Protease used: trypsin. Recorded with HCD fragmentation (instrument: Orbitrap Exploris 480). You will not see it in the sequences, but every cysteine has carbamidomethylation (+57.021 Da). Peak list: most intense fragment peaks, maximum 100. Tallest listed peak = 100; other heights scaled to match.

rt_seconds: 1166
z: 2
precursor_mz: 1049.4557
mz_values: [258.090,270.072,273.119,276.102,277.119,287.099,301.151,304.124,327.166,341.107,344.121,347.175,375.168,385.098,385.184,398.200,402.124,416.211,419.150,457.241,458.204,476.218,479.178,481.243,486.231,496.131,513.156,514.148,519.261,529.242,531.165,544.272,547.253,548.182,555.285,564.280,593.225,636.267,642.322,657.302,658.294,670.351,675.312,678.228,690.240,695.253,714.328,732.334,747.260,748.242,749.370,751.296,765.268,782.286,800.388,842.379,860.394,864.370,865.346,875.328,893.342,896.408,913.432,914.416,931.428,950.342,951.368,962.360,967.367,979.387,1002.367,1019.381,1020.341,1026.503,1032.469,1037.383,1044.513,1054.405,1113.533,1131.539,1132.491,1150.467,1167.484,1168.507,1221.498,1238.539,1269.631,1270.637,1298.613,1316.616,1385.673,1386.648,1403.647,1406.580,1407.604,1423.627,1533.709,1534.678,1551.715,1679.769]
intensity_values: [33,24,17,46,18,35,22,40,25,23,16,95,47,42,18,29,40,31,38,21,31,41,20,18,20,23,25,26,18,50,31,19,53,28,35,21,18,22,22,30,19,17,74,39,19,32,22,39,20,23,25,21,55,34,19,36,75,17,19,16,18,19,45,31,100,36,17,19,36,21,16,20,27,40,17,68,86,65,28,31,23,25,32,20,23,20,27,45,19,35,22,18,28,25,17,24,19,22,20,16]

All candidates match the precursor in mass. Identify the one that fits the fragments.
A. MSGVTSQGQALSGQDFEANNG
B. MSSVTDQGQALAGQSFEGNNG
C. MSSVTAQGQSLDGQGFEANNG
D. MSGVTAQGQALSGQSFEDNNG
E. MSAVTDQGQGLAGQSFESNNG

D, sequence MSGVTAQGQALSGQSFEDNNG. Matched b and y ions per candidate: 6 for A, 1 for B, 2 for C, 22 for D and 1 for E.

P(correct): 95%
Ions assigned:
b3-H2O 258.090
internal SGQ 273.119
b3 276.102
internal FE 277.119
y3-NH3 287.099
internal TAQ 301.151
y3 304.124
internal DNN 344.121
a4 347.175
b4 375.168
internal AQGQ 385.184
y4-NH3 402.124
y4 419.150
b5-H2O 458.204
b5 476.218
internal SFED 479.178
a6 519.261
b6-H2O 529.242
y5-NH3 531.165
b6 547.253
b7-H2O 657.302
b7-NH3 658.294
b7 675.312
y6-NH3 678.228
y6 695.253
b8-H2O 714.328
b8 732.334
y7-NH3 765.268
y7 782.286
b9-H2O 842.379
b9 860.394
y8-NH3 893.342
b10-H2O 913.432
b10-NH3 914.416
b10 931.428
y9-NH3 950.342
y9 967.367
b11-H2O 1026.503
y10-NH3 1037.383
b11 1044.513
y10 1054.405
b12-H2O 1113.533
b12 1131.539
y11-NH3 1150.467
y11 1167.484
y12-NH3 1221.498
y12 1238.539
b14-H2O 1298.613
b14 1316.616
b15-H2O 1385.673
b15-NH3 1386.648
b15 1403.647
y14-NH3 1406.580
y14 1423.627
b16-NH3 1533.709
b17 1679.769